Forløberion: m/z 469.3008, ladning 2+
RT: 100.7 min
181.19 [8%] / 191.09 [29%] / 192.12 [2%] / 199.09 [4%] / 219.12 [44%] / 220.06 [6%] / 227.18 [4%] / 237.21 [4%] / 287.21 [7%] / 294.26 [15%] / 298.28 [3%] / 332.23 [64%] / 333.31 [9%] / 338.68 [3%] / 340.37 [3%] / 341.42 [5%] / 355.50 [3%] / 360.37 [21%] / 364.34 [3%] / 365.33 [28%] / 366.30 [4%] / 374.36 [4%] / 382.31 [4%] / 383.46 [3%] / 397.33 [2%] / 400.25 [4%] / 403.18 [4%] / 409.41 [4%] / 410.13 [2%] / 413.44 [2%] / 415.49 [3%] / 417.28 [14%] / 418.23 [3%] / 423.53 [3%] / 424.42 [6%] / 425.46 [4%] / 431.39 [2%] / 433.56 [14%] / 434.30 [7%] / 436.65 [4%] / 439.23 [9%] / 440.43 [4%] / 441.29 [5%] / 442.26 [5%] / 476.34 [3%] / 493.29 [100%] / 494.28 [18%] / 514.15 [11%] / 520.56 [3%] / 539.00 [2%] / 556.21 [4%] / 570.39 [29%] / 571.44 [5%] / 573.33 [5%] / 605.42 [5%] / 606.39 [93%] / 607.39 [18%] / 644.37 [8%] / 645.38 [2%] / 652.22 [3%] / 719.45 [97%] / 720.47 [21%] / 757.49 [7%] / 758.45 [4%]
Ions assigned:
y1 +R[Label:13C(6)]	181.19
y2 +L	294.26
y3 +A	365.33
y4 +Q	493.29
y5 +L	606.39
y6 +L	719.45
y6 2+	360.37
b2 +AF	219.12
b3 +L	332.23
b5 +LQ	573.33
b6 +A	644.37
b7 +L	757.49
y4-NH3	476.34
a2	191.09
a4	417.28
y3 isotope	366.30
y4 isotope	494.28
y5 isotope	607.39
b6 isotope	645.38
y6 isotope	720.47
b7 isotope	758.45
Leading candidate: AFLLQALR[Label:13C(6)] (near certain, 99%)
PTMs: a heavy SILAC label on R8
Theoretical neutral mass: 936.5852 Da
Protein: LisH domain-containing protein ARMC9 (ARMC9, Q7Z3E5)
Location: 334-341
Observed mass: 936.587 Da

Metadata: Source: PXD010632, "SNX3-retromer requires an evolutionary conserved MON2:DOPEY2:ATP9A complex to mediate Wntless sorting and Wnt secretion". Biological source: Homo sapiens. Sample details: strain: RPE-1; material: cell lysate; extract: GFP nanotrap immunoprecipitation; silac channels: GFP (light), GFP-SNX3 (medium), GFP-SNX12 (heavy). The digesting enzyme was trypsin. Measured on LTQ Orbitrap Velos (CID). MS2 resolution: low (0.5 m/z tolerance).